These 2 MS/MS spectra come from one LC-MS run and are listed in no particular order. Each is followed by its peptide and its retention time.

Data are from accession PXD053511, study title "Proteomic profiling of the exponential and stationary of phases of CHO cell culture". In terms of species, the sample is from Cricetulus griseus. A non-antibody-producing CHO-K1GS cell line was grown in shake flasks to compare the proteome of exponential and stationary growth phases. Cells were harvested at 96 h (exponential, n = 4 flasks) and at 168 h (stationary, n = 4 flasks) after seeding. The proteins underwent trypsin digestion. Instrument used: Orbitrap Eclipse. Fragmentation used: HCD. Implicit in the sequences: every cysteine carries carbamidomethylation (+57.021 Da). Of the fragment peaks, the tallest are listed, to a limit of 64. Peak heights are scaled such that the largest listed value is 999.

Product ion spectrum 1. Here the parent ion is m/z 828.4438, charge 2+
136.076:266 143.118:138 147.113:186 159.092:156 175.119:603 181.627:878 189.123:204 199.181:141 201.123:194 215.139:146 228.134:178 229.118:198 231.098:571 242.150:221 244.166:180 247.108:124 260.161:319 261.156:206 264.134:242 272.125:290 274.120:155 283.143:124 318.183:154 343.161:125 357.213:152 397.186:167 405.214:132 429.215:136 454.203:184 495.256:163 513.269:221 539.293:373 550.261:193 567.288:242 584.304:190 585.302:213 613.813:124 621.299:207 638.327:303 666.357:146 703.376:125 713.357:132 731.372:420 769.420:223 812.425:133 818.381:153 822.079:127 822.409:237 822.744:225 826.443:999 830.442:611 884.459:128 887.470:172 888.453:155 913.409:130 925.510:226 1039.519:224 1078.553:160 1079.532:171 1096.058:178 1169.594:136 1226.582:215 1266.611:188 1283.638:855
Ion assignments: 189.123: y2 | 228.134: internal GGI | 242.150: y3-H2O | 260.161: y3 | 272.125: b3 | 283.143: internal PNA | 318.183: internal AFV | 397.186: internal PNAGG | 495.256: b5-H2O | 513.269: b5 | 584.304: b6 | 703.376: a7 | 713.357: b7-H2O | 731.372: b7 | 769.420: y9 | 812.425: b8-H2O | 826.443: y10 | 830.442: b8 | 887.470: b9 | 925.510: y11 | 1169.594: b12 | 1266.611: b14-NH3 | 1283.638: b14
Plausible peptides:
- VGDLQAFVGPNAGGIAGL (very strong)
tR = 109.4 min

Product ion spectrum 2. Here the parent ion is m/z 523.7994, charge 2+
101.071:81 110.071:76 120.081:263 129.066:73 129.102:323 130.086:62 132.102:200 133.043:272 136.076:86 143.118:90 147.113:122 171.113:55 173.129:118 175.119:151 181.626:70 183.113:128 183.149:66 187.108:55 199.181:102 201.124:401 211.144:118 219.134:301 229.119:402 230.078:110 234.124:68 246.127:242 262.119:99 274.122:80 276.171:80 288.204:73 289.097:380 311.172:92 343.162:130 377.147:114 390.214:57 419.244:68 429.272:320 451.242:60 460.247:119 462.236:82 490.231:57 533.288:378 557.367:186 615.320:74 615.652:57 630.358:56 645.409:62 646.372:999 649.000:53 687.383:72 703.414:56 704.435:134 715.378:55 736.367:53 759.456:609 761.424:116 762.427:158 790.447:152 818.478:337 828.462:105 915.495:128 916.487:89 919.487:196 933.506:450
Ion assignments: 120.081: Imm-F | 132.102: y1 | 201.124: a2 | 219.134: y2 | 229.119: b2 | 343.162: b3 | 377.147: internal DNF | 390.214: internal NFK | 429.272: y4 | 462.236: a4 | 490.231: b4 | 557.367: y5 | 687.383: a6 | 704.435: y6 | 715.378: b6 | 818.478: y7 | 828.462: b7 | 915.495: b8 | 916.487: y8-NH3 | 933.506: y8
Plausible peptides:
- IDNFKPLSL (very strong)
tR = 71.2 min